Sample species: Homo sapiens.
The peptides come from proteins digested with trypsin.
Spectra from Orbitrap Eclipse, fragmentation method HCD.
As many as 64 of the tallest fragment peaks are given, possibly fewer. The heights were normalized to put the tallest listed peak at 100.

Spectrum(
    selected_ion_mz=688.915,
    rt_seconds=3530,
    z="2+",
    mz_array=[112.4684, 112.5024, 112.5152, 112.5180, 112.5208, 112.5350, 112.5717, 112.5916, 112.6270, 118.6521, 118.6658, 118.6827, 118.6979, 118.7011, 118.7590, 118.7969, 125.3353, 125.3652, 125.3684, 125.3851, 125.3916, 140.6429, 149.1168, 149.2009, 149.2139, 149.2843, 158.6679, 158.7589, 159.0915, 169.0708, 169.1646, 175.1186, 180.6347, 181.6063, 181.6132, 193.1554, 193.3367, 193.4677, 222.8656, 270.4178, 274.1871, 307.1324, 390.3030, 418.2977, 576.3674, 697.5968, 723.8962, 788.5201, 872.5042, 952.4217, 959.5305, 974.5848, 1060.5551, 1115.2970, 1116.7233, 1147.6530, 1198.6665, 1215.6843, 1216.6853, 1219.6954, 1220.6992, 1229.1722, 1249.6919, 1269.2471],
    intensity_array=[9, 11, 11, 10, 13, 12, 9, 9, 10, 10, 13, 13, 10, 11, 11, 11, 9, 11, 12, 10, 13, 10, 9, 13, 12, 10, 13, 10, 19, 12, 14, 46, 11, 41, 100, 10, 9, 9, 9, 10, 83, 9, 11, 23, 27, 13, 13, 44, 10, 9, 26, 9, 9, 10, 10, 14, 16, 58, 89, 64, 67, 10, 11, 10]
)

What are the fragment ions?
| m/z | ion |
|---|---|
| 175.1186 | y1 |
| 274.1871 | y2 |
| 872.5042 | y7 |
| 959.5305 | y8 |
| 418.2977 | b1 |
| 576.3674 | b3 |
| 788.5201 | b5 |
| 390.3030 | a1 |
| 159.0915 | imm. W |

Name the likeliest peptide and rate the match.
(+304.21)-LSALVWEVR
How sure: 0.99

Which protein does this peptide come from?
Bromodomain and WD repeat-containing protein 1 (BRWD1, Q9NSI6), residues 1222 to 1230.

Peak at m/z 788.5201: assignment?
The identity of the m/z 788.5201 peak is b5: the first 5 residues (LSALV), charge 1+.